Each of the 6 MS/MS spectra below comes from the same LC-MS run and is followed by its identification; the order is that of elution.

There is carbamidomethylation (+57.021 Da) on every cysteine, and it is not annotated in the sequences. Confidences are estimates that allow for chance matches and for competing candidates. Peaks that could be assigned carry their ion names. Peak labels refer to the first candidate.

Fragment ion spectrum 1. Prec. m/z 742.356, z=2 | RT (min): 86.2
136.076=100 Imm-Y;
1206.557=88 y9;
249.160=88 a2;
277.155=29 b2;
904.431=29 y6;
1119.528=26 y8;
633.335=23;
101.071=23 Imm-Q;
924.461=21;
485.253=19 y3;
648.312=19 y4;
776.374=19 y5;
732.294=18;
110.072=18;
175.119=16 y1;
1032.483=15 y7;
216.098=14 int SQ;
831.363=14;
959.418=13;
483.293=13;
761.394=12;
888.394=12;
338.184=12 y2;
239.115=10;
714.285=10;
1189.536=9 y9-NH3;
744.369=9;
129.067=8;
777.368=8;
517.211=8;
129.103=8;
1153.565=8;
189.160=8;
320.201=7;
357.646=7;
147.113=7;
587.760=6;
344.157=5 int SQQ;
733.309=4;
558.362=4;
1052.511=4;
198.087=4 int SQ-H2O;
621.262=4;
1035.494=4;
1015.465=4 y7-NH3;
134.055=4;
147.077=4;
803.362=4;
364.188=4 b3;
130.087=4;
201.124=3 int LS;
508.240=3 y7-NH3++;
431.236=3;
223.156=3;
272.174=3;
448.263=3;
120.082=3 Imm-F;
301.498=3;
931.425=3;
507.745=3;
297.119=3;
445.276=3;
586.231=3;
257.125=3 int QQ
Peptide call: YLSSQQQYFYR as its M+1 isotope
Probability correct: 99%
Lower-ranked matches: none found

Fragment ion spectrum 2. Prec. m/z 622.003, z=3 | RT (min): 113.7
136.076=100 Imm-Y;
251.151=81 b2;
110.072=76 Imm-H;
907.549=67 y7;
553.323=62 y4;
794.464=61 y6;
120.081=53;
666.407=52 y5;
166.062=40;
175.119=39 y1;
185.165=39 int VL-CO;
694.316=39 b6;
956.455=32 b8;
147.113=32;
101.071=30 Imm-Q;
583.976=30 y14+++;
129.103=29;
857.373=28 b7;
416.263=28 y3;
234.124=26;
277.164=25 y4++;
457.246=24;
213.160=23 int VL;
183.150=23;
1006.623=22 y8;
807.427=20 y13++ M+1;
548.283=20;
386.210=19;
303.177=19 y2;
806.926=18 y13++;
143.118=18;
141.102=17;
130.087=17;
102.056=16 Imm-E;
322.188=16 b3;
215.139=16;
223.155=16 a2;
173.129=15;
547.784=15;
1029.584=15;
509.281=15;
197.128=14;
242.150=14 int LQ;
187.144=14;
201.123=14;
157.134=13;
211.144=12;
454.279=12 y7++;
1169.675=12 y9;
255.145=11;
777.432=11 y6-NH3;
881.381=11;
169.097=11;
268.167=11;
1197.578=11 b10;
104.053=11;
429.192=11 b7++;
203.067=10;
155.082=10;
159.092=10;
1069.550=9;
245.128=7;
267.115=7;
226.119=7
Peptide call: LHADQEYVLQIHLQR as its M+1 isotope
Probability correct: 99%
Lower-ranked matches: none found

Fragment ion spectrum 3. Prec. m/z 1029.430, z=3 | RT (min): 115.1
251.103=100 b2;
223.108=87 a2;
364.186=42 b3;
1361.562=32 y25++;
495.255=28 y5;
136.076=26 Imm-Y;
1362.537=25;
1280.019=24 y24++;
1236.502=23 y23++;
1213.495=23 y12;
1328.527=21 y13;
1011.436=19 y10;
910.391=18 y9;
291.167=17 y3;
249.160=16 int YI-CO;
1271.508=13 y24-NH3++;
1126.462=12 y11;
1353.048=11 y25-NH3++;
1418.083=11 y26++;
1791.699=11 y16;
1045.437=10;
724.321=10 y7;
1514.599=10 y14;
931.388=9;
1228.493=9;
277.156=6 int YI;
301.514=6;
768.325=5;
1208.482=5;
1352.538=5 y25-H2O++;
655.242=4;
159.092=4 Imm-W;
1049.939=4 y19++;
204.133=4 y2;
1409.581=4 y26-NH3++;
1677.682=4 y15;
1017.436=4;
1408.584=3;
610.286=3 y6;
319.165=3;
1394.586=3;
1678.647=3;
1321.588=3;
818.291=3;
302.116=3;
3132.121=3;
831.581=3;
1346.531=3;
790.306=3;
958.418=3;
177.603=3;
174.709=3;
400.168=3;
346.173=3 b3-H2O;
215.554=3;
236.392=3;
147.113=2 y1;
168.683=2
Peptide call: SYIYSGSNDGHINYWDSDTGENDGFSGK as its M+1 isotope
Probability correct: 99%
Lower-ranked matches: none found

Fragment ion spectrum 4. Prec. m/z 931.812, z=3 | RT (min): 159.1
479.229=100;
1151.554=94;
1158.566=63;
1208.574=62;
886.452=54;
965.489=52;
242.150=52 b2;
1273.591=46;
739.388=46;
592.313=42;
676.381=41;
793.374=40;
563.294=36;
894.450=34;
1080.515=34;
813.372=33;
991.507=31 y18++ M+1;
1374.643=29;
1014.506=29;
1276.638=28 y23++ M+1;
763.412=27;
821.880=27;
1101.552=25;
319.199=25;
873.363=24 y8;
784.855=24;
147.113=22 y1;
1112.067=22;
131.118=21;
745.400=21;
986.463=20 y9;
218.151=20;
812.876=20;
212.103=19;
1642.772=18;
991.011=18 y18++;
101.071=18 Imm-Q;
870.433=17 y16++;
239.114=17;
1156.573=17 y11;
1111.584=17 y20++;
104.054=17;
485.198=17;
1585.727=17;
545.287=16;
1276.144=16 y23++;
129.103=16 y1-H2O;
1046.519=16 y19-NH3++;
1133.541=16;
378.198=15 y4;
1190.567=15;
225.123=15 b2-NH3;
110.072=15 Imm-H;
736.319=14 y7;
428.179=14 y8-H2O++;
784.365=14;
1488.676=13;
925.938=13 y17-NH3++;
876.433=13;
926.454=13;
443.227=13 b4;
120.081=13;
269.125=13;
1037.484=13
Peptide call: IQNSQLQLQLNQDLGILHQDDGSSK as its M+1 isotope
Probability correct: 90%
Lower-ranked matches: none found

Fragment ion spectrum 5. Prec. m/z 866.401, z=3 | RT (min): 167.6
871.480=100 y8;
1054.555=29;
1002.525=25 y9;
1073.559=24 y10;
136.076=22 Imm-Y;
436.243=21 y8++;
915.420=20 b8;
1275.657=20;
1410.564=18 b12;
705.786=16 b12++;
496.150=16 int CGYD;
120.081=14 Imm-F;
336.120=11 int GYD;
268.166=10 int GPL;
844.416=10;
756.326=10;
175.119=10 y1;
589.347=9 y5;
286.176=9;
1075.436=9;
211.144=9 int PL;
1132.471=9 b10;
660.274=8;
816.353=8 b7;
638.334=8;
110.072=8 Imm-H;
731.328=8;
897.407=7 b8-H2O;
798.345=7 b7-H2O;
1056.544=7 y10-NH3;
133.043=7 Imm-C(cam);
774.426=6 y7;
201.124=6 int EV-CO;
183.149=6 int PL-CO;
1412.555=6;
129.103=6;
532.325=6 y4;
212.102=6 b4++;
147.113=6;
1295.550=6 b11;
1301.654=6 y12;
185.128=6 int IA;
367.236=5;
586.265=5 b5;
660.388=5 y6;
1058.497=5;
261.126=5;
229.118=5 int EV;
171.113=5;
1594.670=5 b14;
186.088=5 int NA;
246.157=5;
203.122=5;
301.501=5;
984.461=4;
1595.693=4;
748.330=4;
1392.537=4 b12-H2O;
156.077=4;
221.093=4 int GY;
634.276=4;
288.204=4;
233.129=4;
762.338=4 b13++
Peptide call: EGVHYTEVCGYDIAMPNAGPLFR as its M+1 isotope
Probability correct: 99%
Lower-ranked matches: none found

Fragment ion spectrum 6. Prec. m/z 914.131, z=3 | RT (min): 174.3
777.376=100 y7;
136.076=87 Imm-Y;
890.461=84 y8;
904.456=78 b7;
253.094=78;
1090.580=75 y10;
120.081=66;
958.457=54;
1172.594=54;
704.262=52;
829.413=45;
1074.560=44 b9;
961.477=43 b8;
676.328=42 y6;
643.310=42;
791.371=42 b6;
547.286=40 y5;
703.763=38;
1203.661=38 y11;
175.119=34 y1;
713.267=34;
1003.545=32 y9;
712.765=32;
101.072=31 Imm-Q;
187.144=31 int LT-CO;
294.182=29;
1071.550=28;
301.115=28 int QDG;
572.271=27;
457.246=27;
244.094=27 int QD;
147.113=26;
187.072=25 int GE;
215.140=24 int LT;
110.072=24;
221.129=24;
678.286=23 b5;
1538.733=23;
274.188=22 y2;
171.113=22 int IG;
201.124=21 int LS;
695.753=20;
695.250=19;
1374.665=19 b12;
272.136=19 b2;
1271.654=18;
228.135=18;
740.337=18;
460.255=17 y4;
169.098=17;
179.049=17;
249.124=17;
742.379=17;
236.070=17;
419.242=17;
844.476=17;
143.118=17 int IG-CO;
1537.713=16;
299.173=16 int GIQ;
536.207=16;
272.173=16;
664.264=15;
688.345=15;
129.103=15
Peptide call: RN(+0.98)DYQLIGIQDGYLSLLTESGEVR
Probability correct: 85%
Lower-ranked matches: RNDYQ(+0.98)LIGIQDGYLSLLTESGEVR 10%
The doubt is over which residue is modified.

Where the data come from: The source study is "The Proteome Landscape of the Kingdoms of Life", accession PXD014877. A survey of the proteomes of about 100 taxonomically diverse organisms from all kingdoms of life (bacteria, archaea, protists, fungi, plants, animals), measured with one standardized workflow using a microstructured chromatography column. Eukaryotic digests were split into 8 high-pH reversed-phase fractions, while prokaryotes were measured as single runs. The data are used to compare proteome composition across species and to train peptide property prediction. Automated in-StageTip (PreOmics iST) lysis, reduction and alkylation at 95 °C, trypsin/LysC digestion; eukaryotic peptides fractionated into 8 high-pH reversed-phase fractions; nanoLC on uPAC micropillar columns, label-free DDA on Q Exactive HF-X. Proteolysis: trypsin. Peptides were fragmented with HCD.